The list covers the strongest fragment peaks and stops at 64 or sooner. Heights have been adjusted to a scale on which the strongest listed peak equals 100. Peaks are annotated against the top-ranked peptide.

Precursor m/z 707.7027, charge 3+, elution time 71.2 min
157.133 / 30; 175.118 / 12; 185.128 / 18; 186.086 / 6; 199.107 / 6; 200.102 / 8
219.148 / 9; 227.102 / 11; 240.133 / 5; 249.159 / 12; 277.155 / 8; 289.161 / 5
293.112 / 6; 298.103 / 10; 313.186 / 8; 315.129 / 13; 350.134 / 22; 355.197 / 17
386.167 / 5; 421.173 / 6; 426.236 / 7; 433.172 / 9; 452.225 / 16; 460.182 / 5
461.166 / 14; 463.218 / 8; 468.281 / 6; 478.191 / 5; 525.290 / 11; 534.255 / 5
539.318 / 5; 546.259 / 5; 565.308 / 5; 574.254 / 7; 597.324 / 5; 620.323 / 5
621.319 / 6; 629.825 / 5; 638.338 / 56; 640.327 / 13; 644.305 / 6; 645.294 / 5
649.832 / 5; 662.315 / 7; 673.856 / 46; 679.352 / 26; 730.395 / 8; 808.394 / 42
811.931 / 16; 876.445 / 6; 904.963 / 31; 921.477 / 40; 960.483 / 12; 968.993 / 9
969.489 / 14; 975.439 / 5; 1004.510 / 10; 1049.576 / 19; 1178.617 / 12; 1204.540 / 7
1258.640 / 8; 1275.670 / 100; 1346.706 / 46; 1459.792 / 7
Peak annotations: 157.133 a2 | 175.118 y1 | 185.128 b2 | 186.086 internal QG | 199.107 internal PE-CO | 200.102 internal AQ | 227.102 internal PE | 249.159 internal YI-CO | 277.155 internal YI | 289.161 y2 | 293.112 internal EY | 313.186 b3 | 315.129 internal QGE | 350.134 internal GEY | 355.197 internal PEK | 386.167 internal AQGE | 426.236 internal APEK | 452.225 y3 | 463.218 internal GEYI | 468.281 internal PEKI | 478.191 internal QGEY | 525.290 y8(2+) | 565.308 y4 | 597.324 internal PEKIE | 629.825 y10-NH3(2+) | 638.338 y10(2+) | 644.305 b6-H2O | 645.294 b6-NH3 | 662.315 b6 | 673.856 y11(2+) | 679.352 y5 | 730.395 y12(2+) | 808.394 y6 | 811.931 y13(2+) | 876.445 y14(2+) | 904.963 y15(2+) | 921.477 y7 | 960.483 y16-NH3(2+) | 968.993 y16(2+) | 969.489 y16(2+) M+1 | 1004.510 y17(2+) | 1049.576 y8 | 1178.617 y9 | 1258.640 y10-NH3 | 1275.670 y10 | 1346.706 y11 | 1459.792 y12
Best hit: LAQGEYIAPEKIENIYNR [almost certain]
PTMs: none; Monoisotopic mass: 2120.0902 Da; Bonds covered: 17 of 17; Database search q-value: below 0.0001; Taxon: Homo sapiens; Measured neutral mass: 2120.086 Da

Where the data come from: Sample species: Homo sapiens. The sample: material: retinal pigment epithelium, organelle-enriched fraction; clinical group: no AMD (Minnesota Grading System stage 1). The peptides come from proteins digested with trypsin. MS instrument: Orbitrap Fusion Lumos.